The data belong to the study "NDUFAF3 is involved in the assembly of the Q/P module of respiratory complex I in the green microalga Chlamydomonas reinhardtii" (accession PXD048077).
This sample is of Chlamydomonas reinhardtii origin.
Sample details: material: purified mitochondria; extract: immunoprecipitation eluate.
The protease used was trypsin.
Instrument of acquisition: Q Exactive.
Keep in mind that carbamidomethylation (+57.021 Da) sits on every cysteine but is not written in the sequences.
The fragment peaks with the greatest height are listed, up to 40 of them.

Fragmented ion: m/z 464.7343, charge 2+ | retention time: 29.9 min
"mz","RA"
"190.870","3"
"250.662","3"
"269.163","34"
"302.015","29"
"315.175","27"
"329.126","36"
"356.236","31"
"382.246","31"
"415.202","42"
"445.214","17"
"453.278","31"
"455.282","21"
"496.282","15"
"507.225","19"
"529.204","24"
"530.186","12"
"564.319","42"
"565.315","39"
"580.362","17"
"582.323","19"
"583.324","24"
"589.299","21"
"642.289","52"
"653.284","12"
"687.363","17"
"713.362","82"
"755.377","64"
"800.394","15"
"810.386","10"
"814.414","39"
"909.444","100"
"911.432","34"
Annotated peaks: 269.163: y2 +IH, 382.246: y3 +L, 453.278: y4 +A, 582.323: y5 +E, 713.362: y6 +M, 800.394: y7 +S, 564.319: y5-H2O, 329.126: b3-H2O, 529.204: b5-H2O, 530.186: b5-NH3, 642.289: b6-H2O, 755.377: b7-H2O
Suggested sequence: QSMEALIH
How sure: 99%
Mods: none
Calculated mass: 927.4484 Da
Precursor mass error: +6.1 ppm
Intensity explained: 46%
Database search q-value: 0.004
Protein's organism: Chlamydomonas reinhardtii
Precursor neutral mass: 927.454 Da
Termini: one end was not made by the enzyme